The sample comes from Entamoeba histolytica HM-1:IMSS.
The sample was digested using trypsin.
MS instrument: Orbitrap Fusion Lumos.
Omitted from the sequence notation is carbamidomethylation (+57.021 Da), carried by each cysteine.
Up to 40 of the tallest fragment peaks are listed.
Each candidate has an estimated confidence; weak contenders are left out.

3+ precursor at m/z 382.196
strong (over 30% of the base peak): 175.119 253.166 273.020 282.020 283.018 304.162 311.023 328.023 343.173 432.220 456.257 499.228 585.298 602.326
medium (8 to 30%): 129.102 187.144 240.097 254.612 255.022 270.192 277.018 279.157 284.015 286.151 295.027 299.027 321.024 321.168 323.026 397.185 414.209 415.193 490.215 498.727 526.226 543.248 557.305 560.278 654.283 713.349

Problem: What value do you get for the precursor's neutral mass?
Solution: 1143.566 Da, which is the difference m/z − 1.00728 multiplied by 3.

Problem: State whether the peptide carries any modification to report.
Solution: No, there is none to report.

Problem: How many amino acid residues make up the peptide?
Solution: A total of 9 residues.

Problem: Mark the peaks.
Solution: 456.257 is b4; 432.220 is y3; 175.119 is y1; 304.162 is y2; 585.298 is b5; 343.173 is int(RAD); 253.166 is b2-NH3; 543.248 is y4-NH3; 415.193 is y3-NH3; 270.192 is b2; 557.305 is a5; 286.151 is y2-H2O; 414.209 is y3-H2O; 560.278 is y4

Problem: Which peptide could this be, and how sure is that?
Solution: IRADEQQER (prob. 0.99)

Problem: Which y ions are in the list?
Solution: y1, y2, y3 and y4.